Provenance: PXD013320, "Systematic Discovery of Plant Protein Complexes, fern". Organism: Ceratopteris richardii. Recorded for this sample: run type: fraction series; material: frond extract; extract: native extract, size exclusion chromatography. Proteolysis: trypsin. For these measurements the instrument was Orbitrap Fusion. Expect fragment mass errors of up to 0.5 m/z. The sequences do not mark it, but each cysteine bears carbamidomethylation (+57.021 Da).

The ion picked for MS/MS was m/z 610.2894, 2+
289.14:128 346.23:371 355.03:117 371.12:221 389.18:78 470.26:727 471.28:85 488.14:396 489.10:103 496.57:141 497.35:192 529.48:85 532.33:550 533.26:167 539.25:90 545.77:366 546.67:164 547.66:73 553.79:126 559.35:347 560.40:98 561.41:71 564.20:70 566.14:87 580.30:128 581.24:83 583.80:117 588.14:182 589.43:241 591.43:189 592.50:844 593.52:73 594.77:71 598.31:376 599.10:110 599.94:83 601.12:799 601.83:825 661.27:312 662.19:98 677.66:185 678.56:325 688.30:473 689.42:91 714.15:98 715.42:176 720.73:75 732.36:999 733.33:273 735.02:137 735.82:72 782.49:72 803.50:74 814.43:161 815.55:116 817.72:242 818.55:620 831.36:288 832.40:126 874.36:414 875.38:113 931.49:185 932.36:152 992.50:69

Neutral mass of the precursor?
1218.564 Da, where the mass equals 2 times (m/z − 1.00728).

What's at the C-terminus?
Arginine, symbol R.

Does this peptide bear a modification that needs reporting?
Yes, this peptide has acetylation on the N-terminus.

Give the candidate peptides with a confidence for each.
#1 [Acetyl]-ASSTVAEWGNR [99%]

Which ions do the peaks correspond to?
| m/z | ion |
|---|---|
| 732.36 | y6 |
| 601.12 | p-18^2+ |
| 470.26 | b5-18 |
| 532.33 | y4 |
| 688.30 | b7 |
| 874.36 | b8 |
| 488.14 | b5 |
| 346.23 | y3 |
| 559.35 | b6 |
| 661.27 | y5 |
| 831.36 | y7 |
| 733.33 | y6 M+1 |
| 371.12 | b4-18 |
| 931.49 | b9 |
| 533.26 | y4 M+1 |
| 814.43 | y7-17 |
| 289.14 | y2 |
| 553.79 | y10^2+ |
| 832.40 | y7 M+1 |
| 875.38 | b8 M+1 |
| 489.10 | b5 M+1 |
| 560.40 | b6 M+1 |
| 662.19 | y5 M+1 |
| 689.42 | b7 M+1 |
| 471.28 | b5-18 M+1 |
| 389.18 | b4 |

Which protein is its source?
Serine hydroxymethyltransferase (KP509_16G071800, A0A8T2T1R5), residues 2 to 12.

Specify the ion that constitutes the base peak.
m/z 732.36 = y6; the last 6 residues (AEWGNR), charge 1+.